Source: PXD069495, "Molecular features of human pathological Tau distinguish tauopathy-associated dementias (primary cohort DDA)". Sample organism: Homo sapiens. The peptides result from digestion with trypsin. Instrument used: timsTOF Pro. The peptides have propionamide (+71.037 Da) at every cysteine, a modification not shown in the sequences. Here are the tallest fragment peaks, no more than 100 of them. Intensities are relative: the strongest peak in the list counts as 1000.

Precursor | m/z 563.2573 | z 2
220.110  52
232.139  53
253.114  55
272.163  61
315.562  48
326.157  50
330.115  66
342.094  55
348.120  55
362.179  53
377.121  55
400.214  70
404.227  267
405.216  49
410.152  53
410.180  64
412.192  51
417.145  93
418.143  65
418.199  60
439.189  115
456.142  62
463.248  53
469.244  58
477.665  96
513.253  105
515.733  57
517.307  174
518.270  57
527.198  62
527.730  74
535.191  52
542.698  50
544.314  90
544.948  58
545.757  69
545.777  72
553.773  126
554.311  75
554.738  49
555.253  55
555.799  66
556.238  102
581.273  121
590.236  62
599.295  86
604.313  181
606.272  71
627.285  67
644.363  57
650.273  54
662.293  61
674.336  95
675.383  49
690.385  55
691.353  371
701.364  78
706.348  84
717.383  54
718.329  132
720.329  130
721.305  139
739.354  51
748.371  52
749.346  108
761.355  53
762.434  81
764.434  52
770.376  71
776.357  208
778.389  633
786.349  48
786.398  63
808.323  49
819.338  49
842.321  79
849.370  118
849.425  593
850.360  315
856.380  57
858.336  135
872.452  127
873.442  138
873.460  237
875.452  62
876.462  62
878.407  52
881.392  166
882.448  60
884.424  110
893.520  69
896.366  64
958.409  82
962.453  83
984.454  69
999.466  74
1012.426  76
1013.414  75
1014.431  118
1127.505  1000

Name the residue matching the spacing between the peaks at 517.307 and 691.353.
A residue mass of 174.046, that of cysteine (C) with propionamide, matches the observed gap of 174.046.

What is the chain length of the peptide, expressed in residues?
9 amino acid residues.

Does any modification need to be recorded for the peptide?
Yes, list oxidation on M2.

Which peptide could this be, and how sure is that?
EM(ox)ASCITQR
Conf.: confident, 99%
Not ruled out: none in contention

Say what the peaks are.
b3-H2O = 330.115, b3 = 348.120, y3 = 404.227, b4-H2O = 417.145, y4 = 517.307, precursor-NH3++ = 554.738, y5-NH3 = 674.336, y5 = 691.353, y6-NH3 = 761.355, y6 = 778.389, y7 = 849.425

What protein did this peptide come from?
Pre-rRNA-processing protein TSR2 homolog (TSR2, Q969E8), residues 110 to 118.

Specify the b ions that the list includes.
b3.

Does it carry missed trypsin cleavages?
None.